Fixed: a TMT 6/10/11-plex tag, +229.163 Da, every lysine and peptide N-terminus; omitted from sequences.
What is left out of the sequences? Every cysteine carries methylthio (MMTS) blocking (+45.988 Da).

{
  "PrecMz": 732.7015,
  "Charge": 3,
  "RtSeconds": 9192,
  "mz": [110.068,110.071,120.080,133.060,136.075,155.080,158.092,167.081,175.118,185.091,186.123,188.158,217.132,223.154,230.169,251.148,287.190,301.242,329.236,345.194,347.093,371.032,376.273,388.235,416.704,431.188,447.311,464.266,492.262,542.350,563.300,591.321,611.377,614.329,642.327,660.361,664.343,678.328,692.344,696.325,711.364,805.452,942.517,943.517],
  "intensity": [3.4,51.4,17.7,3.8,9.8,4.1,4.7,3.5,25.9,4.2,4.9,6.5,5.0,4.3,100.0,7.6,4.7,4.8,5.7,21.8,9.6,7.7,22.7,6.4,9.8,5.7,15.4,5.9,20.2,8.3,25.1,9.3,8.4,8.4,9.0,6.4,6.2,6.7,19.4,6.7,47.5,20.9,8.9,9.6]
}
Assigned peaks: y1 +R 175.118, y5 591.321, y7 +LT 805.452, y8 +H 942.517, b1 +D 345.194, b2 +F 492.262, b3 +A 563.300, b4 +E 692.344, b10(2+) 696.325, y1-NH3 158.092, a2 464.266, a4 664.343, precursor-CH4SO(3+) 711.364, imm H 110.071, imm F 120.080, intact tag 230.169, y8 13C 943.517
Interpretation: DFAEM(+15.99)SSQLHLTPFTAR
Confidence: near certain, 99%
Mods: oxidation on M5 | Molecular formula: C94[13C]4H151N24[15N]O30S | Theoretical neutral mass: 2195.0884 Da | Mass error: -2.6 ppm | Intensity explained: 67% | Bonds covered: 8 of 16 | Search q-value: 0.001 | Order not shown by the fragments: M5-L9, L11-T12, P13-A16

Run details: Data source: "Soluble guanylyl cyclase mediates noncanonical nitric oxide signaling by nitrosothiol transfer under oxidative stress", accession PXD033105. Species listed for the study: Mus musculus and Rattus norvegicus. Protein cleavage by trypsin. MS/MS acquired on Q Exactive HF.